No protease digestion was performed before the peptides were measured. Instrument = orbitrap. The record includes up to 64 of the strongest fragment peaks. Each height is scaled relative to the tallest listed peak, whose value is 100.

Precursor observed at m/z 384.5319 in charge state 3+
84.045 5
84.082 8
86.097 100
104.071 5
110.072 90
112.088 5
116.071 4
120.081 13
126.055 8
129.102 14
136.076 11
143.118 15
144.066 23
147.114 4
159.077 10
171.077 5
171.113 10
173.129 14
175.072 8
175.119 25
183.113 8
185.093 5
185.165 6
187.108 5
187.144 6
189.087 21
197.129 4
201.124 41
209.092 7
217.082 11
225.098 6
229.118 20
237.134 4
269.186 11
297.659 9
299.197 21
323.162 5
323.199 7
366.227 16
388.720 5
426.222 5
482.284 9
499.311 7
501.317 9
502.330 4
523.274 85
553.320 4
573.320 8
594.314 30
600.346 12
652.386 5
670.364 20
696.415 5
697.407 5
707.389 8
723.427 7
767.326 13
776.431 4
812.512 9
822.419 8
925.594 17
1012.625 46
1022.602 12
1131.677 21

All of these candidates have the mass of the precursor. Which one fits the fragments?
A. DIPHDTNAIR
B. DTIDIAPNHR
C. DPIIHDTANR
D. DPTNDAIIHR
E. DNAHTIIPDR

DTIDIAPNHR, candidate B.

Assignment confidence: very strong
Fragment assignments: 86.097 is Imm-L/I | 110.072 is Imm-H | 112.088 is Imm-R-NH3 | 175.119 is y_1+ | 189.087 is a_2+ | 201.124 is ID-CO internal | 217.082 is b_2+ | 229.118 is ID internal | 297.659 is y_5++ | 426.222 is y_3+ | 523.274 is y_4+ | 594.314 is y_5+ | 707.389 is y_6+ | 822.419 is y_7+
Probably co-isolated: HSIVTLPRAR/3 at m/z 383.90, with 225.098 is b_2+ | 499.311 is y_4+ | 812.512 is y_7+ | 925.594 is y_8+ | 1012.625 is y_9+